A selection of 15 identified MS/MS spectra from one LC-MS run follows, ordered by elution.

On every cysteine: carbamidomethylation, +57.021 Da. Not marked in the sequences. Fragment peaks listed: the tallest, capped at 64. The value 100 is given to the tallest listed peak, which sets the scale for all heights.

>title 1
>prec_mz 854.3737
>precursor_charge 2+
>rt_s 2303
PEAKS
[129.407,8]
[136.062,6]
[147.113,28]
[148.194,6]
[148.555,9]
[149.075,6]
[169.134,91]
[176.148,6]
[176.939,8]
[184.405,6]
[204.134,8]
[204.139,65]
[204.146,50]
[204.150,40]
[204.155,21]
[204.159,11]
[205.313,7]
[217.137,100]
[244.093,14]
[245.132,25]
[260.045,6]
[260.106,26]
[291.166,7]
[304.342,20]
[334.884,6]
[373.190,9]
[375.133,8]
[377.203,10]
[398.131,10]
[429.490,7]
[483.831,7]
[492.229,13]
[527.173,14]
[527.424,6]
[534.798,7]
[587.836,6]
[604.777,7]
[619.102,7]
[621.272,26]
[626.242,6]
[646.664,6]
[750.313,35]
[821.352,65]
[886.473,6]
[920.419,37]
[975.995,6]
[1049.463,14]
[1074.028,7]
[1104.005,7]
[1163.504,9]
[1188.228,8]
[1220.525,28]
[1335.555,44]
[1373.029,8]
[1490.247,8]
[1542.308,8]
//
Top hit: IMQDGNEVAEEDTEK
Match confidence: 99%
Labelled peaks:
y1+ +K 147.11
y3+ +TE 377.20
y4+ +D 492.23
y5+ +E 621.27
y6+ +E 750.31
y7+ +A 821.35
y8+ +V 920.42
y9+ +E 1049.46
y10+ +N 1163.50
y11+ +G 1220.53
y12+ +D 1335.56
b2+ +IM 245.13
b3+ +Q 373.19
a2+ 217.14
internal QD 244.09
internal MQ 260.11
internal MQD 375.13

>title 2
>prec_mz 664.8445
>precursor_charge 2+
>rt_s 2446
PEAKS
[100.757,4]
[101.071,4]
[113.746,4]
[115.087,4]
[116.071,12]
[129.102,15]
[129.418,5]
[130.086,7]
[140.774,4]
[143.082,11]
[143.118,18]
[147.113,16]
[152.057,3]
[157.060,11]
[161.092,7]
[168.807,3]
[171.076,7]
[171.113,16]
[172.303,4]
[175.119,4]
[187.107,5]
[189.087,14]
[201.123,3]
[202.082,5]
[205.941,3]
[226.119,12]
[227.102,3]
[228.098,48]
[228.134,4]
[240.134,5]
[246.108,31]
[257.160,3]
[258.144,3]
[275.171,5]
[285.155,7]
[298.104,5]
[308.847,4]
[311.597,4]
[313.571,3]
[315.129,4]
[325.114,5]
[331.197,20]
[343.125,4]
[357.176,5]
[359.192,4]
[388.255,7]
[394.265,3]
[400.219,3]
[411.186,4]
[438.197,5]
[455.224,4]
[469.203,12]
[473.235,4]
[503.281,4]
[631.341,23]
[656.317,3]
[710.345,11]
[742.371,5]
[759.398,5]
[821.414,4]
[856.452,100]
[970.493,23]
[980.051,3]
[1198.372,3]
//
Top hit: STGLNPQGADLQK
Match confidence: 99%
Labelled peaks:
y1+ +K 147.11
y2+ +Q 275.17
y3+ +L 388.26
y4+ +D 503.28
y6+ +GA 631.34
y7+ +Q 759.40
y8+ +P 856.45
y9+ +N 970.49
b2+ +ST 189.09
b3+ +G 246.11
b4+ +L 359.19
b5+ +N 473.24
y1-H2O+ 129.10
y1-NH3+ 130.09
y2-H2O+ 257.16
y2-NH3+ 258.14
y7-NH3+ 742.37
b2-H2O+ 171.08
b3-H2O+ 228.10
b5-H2O+ 455.22
a2+ 161.09
a4+ 331.20
internal GL-CO 143.12
internal GL 171.11
internal PQ 226.12
internal LN 228.13
internal GLN 285.16
internal DLQ 357.18
internal PQGAD 469.20
immonium Q 101.07

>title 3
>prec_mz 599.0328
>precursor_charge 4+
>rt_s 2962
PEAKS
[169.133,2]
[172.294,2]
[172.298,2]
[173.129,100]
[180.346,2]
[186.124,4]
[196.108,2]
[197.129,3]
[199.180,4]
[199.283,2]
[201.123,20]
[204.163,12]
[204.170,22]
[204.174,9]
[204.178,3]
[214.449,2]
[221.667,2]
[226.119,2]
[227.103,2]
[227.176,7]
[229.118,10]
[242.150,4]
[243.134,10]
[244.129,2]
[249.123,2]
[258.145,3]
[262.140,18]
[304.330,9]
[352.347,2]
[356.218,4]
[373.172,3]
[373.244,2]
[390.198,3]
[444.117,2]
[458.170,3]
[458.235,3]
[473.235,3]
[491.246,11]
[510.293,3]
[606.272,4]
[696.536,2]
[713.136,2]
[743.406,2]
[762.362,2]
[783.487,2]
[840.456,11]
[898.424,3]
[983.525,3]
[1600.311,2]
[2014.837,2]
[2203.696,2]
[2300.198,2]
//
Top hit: SLEPM[+15.9949]RDLIRDECGVDTQDK
Match confidence: 90%
Labelled peaks:
y2+ +DK 262.14
y3+ +Q 390.20
y4+ +T 491.25
y5+ +D 606.27
y7+ +GV 762.36
b2+ +SL 201.12
y2-H2O+ 244.13
y3-NH3+ 373.17
y4-H2O+ 473.24
a2+ 173.13
internal LI-CO 199.18
internal EP 227.10
internal LI 227.18
internal DL 229.12
internal LE 243.13

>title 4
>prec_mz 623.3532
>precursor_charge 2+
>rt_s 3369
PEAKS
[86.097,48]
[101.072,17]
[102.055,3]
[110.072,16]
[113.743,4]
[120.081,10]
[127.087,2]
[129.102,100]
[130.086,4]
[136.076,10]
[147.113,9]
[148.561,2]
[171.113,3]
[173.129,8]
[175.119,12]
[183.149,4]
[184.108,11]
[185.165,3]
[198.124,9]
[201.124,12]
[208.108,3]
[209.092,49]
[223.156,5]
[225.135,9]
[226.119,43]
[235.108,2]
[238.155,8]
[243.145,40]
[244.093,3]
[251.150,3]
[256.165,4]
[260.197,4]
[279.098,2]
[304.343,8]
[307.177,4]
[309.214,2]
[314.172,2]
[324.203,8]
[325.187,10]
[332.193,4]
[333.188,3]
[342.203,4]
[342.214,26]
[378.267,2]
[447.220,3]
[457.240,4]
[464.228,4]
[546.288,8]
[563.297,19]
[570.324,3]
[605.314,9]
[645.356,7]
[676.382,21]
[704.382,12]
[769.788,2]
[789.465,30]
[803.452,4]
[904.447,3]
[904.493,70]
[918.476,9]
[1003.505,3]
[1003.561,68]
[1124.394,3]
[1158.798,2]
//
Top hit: NKVDLIVMGTR
Match confidence: 99%
Labelled peaks:
y1+ +R 175.12
y3+ +GT 333.19
y4+ +M 464.23
y5+ +V 563.30
y6+ +I 676.38
y7+ +L 789.47
y8+ +D 904.49
y9+ +V 1003.56
b2+ +NK 243.15
b3+ +V 342.21
b4+ +D 457.24
b5+ +L 570.32
b2-H2O+ 225.14
b2-NH3+ 226.12
b3-H2O+ 324.20
b3-NH3+ 325.19
internal DLI 342.20
immonium L/I 86.10

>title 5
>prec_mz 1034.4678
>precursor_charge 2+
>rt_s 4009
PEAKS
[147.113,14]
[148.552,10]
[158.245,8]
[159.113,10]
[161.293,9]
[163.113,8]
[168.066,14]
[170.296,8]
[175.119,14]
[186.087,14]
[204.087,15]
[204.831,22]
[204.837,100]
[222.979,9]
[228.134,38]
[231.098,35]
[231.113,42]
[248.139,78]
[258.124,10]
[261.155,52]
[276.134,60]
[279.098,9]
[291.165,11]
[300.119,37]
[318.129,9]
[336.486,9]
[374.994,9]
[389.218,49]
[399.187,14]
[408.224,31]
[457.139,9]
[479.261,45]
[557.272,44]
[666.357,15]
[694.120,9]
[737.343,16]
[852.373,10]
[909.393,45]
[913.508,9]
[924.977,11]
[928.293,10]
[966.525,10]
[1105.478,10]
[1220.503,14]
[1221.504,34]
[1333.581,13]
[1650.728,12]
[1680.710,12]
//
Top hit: QFLNAQDDNIGDEEAFNK
Match confidence: 99%
Labelled peaks:
y1+ +K 147.11
y2+ +N 261.16
y3+ +F 408.22
y4+ +A 479.26
y6+ +EE 737.34
y7+ +D 852.37
y8+ +G 909.39
b2+ +QF 276.13
b3+ +L 389.22
b2-H2O+ 258.12
b5-NH3+ 557.27
a2+ 248.14
internal NA 186.09
internal LN 228.13

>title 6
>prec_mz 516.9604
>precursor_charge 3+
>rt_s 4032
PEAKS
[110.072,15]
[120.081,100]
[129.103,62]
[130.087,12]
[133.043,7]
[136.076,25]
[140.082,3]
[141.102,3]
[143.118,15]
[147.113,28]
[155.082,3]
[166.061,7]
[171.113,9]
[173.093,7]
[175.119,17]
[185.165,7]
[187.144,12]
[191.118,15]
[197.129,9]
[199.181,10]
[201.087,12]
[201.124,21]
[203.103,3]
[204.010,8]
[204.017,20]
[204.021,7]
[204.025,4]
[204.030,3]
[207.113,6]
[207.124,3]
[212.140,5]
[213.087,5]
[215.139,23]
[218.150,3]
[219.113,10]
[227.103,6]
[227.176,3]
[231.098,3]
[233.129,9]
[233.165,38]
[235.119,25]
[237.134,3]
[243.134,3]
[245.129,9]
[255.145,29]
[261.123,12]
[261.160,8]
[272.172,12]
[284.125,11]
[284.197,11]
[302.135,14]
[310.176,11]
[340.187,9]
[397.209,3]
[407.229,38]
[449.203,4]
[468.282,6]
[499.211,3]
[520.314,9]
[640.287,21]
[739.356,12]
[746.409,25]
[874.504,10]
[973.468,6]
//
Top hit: IFAETLKPEIPYK
Match confidence: 99%
Labelled peaks:
y1+ +K 147.11
y2+ +Y 310.18
y3+ +P 407.23
y4+ +I 520.31
y6+ +PE 746.41
y7+ +K 874.50
b2+ +IF 261.16
y1-H2O+ 129.10
y1-NH3+ 130.09
a2+ 233.17
internal AET-H2O 284.13
internal AET 302.14
internal PEI 340.19
internal FAET 449.20
internal LKPE 468.28
immonium F 120.08
immonium Y 136.08

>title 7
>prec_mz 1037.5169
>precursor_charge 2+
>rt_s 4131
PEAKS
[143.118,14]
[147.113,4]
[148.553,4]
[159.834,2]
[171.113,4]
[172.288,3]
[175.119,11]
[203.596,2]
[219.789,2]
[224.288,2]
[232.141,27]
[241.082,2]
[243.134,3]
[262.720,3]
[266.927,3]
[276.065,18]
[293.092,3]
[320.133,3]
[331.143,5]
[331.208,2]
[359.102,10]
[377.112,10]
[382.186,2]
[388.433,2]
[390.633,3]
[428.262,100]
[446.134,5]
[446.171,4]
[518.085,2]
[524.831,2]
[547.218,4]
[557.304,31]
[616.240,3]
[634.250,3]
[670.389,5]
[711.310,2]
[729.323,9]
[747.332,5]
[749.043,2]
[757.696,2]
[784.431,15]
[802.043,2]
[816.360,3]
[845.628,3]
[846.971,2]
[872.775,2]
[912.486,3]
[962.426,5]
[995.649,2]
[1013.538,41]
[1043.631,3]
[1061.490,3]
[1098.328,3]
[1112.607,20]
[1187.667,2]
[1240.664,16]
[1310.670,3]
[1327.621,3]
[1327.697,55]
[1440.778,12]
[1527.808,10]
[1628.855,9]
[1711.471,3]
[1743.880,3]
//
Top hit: AVCDTSLSQVTQNIEPVGR
Match confidence: 99%
Labelled peaks:
y1+ +R 175.12
y2+ +G 232.14
y3+ +V 331.21
y4+ +P 428.26
y5+ +E 557.30
y6+ +I 670.39
y7+ +N 784.43
y8+ +Q 912.49
y9+ +T 1013.54
y10+ +V 1112.61
y11+ +Q 1240.66
y12+ +S 1327.70
y13+ +L 1440.78
y14+ +S 1527.81
y15+ +T 1628.86
y16+ +D 1743.88
b2+ +AV 171.11
b3+ +C 331.14
b4+ +D 446.17
b5+ +T 547.22
b6+ +S 634.25
b7+ +L 747.33
b9+ +SQ 962.43
b10+ +V 1061.49
y12-NH3+ 1310.67
b6-H2O+ 616.24
b7-H2O+ 729.32
b8-H2O+ 816.36
a2+ 143.12
internal IE 243.13
internal CD 276.07
internal CDT-H2O 359.10
internal CDT 377.11

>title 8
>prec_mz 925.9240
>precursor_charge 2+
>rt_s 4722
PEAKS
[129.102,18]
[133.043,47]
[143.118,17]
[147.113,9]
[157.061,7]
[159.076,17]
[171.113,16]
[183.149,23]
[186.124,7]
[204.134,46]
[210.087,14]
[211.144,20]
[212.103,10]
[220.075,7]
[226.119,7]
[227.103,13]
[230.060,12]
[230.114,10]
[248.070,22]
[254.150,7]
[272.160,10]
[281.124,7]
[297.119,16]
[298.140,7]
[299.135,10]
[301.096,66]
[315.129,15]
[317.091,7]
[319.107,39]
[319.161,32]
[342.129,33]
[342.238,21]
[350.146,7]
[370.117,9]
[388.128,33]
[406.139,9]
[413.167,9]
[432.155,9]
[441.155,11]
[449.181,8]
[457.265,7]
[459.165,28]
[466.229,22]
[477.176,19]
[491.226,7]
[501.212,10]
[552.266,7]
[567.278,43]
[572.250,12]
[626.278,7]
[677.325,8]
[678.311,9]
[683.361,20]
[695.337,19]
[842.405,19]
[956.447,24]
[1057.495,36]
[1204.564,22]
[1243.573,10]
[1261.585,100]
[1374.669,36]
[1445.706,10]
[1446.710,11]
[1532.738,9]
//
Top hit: ASCSALGFTNFQTFDGK
Match confidence: 99%
Labelled peaks:
y1+ +K 147.11
y2+ +G 204.13
y3+ +D 319.16
y4+ +F 466.23
y5+ +T 567.28
y6+ +Q 695.34
y7+ +F 842.41
y8+ +N 956.45
y9+ +T 1057.50
y10+ +F 1204.56
y11+ +G 1261.59
y12+ +L 1374.67
y13+ +A 1445.71
y14+ +S 1532.74
b2+ +AS 159.08
b3+ +C 319.11
b4+ +S 406.14
b5+ +A 477.18
y1-H2O+ 129.10
y2-H2O+ 186.12
y6-H2O+ 677.33
y6-NH3+ 678.31
y11-H2O+ 1243.57
b3-H2O+ 301.10
b4-H2O+ 388.13
b5-H2O+ 459.17
b6-H2O+ 572.25
a5+ 449.18
internal LG-CO 143.12
internal LG 171.11
internal QT-H2O 212.10
internal SC-CO 220.08
internal SC-H2O 230.06
internal QT 230.11
internal SC 248.07
internal SAL-H2O 254.15
internal SAL 272.16
internal TNFQ 491.23
immonium C(cam) 133.04
y13+ M+1 1446.71

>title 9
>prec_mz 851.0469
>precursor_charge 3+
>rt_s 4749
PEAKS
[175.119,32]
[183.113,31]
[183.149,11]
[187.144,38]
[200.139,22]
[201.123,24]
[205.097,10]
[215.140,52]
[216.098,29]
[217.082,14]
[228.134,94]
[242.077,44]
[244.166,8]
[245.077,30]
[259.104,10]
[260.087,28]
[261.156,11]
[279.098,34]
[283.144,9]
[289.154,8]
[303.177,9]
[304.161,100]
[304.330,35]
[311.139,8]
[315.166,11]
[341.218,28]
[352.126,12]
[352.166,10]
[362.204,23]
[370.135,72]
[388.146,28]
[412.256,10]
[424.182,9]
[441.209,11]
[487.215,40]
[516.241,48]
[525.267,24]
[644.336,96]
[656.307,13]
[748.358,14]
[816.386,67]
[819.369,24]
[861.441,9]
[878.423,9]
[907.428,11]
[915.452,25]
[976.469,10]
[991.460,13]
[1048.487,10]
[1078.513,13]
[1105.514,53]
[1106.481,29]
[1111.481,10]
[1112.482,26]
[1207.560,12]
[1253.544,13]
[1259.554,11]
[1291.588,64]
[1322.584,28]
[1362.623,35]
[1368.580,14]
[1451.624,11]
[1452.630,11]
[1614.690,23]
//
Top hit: DGSQVVGFFYEDEYVGDKPDER
Match confidence: 99%
Labelled peaks:
y1+ +R 175.12
y2+ +E 304.16
y4+ +PD 516.24
y5+ +K 644.34
y7+ +GD 816.39
y8+ +V 915.45
y9+ +Y 1078.51
y10+ +E 1207.56
y11+ +D 1322.58
y12+ +E 1451.62
y13+ +Y 1614.69
b3+ +DGS 260.09
b4+ +Q 388.15
b5+ +V 487.22
b3-H2O+ 242.08
b4-H2O+ 370.14
internal SQV 315.17
internal GFF 352.17
y12+ M+1 1452.63

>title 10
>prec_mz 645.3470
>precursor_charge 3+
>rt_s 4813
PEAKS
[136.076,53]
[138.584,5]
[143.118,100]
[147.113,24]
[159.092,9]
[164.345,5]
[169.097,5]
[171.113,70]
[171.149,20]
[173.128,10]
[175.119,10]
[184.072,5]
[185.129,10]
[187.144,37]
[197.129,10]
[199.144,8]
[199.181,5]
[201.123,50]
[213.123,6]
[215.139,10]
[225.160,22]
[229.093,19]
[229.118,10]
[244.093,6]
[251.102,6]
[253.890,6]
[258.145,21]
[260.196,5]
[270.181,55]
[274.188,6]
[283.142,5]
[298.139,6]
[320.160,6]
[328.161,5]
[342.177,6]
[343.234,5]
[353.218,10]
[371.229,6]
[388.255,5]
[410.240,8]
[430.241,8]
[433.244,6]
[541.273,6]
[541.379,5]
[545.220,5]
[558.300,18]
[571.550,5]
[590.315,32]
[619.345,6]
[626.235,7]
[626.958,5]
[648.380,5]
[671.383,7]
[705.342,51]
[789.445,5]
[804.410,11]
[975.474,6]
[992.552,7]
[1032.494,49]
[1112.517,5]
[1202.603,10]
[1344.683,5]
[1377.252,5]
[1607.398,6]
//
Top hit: GIVVYSLGIGGNVDSDQLK
Match confidence: 99%
Labelled peaks:
y1+ +K 147.11
y2+ +L 260.20
y3+ +Q 388.26
y5+ +SD 590.32
y6+ +D 705.34
y7+ +V 804.41
y9+ +GN 975.47
y10+ +G 1032.49
y12+ +GI 1202.60
b2+ +GI 171.11
b3+ +V 270.18
b6+ +VYS 619.35
b8+ +LG 789.45
y3-NH3+ 371.23
a2+ 143.12
internal VV-CO 171.15
internal SL-CO 173.13
internal VV 199.14
internal SL 201.12
internal GGN 229.09
internal DQ 244.09
internal YS 251.10
internal SLG 258.15
internal GGNV 328.16
internal IGGN 342.18
immonium Y 136.08

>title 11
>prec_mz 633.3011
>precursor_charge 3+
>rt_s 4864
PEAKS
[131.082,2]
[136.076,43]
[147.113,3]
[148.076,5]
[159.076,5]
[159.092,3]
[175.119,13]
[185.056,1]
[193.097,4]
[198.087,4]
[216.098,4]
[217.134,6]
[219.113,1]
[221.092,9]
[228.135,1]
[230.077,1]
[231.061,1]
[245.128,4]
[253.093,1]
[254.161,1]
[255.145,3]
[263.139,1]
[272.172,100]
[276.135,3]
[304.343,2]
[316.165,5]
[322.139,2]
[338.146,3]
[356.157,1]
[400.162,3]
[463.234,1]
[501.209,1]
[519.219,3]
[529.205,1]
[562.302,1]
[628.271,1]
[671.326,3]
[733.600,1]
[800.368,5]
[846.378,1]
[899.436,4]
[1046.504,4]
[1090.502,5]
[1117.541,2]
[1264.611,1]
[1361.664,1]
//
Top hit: YGTGGTPFAFVEFHDPR
Match confidence: 99%
Labelled peaks:
y1+ +R 175.12
y2+ +P 272.17
y5+ +FHD 671.33
y6+ +E 800.37
y7+ +V 899.44
y8+ +F 1046.50
y9+ +A 1117.54
y10+ +F 1264.61
y11+ +P 1361.66
b2+ +YG 221.09
b3+ +T 322.14
y2-H2O+ 254.16
y2-NH3+ 255.15
b6-H2O+ 519.22
a2+ 193.10
internal GT-CO 131.08
internal GT 159.08
internal GTG-H2O 198.09
internal GTG 216.10
internal PF-CO 217.13
internal FA 219.11
internal PF 245.13
internal HD 253.09
internal PFA 316.17
internal FHD 400.16
internal PFAF 463.23
internal EFHD 529.21
internal PFAFV 562.30
immonium Y 136.08

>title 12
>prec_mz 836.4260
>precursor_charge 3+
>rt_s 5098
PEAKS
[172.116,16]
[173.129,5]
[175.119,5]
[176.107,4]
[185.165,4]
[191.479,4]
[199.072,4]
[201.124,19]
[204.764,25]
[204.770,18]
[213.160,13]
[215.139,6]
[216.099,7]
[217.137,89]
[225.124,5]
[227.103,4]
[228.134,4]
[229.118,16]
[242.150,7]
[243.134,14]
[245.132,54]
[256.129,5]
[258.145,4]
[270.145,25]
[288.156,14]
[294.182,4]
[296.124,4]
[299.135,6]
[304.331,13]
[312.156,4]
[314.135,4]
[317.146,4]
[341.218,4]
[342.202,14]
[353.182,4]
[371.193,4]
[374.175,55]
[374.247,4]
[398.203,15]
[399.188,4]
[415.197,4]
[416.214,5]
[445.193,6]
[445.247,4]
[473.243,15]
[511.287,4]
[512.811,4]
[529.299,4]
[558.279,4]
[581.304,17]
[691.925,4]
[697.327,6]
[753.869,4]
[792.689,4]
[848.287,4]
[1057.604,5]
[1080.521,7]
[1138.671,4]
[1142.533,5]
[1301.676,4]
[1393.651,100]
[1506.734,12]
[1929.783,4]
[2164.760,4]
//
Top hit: MIEVLQSTVIPTDTFNHGFTTR
Match confidence: 90%
Labelled peaks:
y1+ +R 175.12
y5+ 581.30
y9+ 1080.52
y12+ +PTD 1393.65
y12++ 697.33
y13+ +I 1506.73
y13++ 753.87
b2+ +MI 245.13
b3+ +E 374.18
b4+ +V 473.24
a2+ 217.14
a4+ 445.25
internal TV-CO 173.13
internal VL-CO 185.17
internal TV 201.12
internal VL 213.16
internal IE-CO 215.14
internal QS 216.10
internal IE-H2O 225.12
internal EV 229.12
internal LQ 242.15
internal IE 243.13
internal STV-H2O 270.15
internal STV 288.16
internal PTD-H2O 296.12
internal QST-H2O 299.14
internal PTD 314.14
internal QST 317.15
internal VLQ 341.22
internal IEV 342.20
internal QSTV 416.21

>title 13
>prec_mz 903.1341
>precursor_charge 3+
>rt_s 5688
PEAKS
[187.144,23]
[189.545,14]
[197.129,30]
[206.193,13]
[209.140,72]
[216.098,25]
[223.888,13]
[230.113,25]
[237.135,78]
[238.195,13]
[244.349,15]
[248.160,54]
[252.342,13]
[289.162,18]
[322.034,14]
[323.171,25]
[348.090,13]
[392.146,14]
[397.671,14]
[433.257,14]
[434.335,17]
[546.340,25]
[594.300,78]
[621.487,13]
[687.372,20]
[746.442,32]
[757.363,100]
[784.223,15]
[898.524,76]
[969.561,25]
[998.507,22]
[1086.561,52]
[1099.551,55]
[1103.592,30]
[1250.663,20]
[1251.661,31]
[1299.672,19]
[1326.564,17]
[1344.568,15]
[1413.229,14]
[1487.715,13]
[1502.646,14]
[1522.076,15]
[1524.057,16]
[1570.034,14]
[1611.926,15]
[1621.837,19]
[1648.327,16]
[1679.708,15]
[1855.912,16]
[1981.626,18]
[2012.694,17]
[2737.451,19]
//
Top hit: HVPVIYVDYPGPASLTQIYGTFNR
Match confidence: 90%
Labelled peaks:
y2+ +NR 289.16
y5+ +GTF 594.30
y6+ +Y 757.36
y8+ +QI 998.51
y9+ +T 1099.55
y11+ +SL 1299.67
y15+ 1621.84
b2+ +HV 237.14
b4+ +PV 433.26
b5+ +I 546.34
b9+ 1086.56
a2+ 209.14
internal PGPA 323.17
internal PVIYVD 687.37

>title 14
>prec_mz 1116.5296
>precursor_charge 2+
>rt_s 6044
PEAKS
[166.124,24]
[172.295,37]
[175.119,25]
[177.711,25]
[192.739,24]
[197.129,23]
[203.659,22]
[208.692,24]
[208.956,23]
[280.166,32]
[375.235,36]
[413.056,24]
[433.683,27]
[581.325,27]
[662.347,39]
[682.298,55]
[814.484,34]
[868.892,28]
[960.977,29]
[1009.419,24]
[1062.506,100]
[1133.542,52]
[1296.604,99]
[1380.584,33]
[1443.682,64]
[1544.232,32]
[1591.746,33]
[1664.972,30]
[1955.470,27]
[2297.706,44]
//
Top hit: EQSPVTFFYAGLDDTADSLR
Match confidence: 90%
Labelled peaks:
y1+ +R 175.12
y3+ +SL 375.24
y6+ +TAD 662.35
y10+ 1062.51
y11+ +A 1133.54
y12+ +Y 1296.60
y13+ +F 1443.68

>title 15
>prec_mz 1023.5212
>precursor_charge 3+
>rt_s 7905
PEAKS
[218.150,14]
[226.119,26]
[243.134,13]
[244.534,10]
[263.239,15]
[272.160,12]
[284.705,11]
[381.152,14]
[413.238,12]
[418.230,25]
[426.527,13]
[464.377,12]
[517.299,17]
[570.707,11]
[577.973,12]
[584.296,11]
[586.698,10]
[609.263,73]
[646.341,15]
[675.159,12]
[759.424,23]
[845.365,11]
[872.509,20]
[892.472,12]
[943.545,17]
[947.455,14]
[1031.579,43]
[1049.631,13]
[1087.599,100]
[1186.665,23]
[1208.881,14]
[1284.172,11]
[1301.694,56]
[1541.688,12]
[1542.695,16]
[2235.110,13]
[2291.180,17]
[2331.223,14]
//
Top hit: AGHDLDPQLSDYASALLDVGSALIEVAEAK
Match confidence: 90%
Labelled peaks:
y2+ +AK 218.15
y4+ +AE 418.23
y5+ +V 517.30
y6+ +E 646.34
y7+ +I 759.42
y8+ +L 872.51
y9+ +A 943.55
y11+ +GS 1087.60
y12+ +V 1186.67
y13+ +D 1301.69
b4+ 381.15
b6+ +LD 609.26
b9+ +PQL 947.46
b15+ 1541.69
internal PQ 226.12
internal IE 243.13
internal SAL 272.16
internal ALLD 413.24
b15+ M+1 1542.70

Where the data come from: The peptides result from digestion with trypsin. MS used: Q Exactive.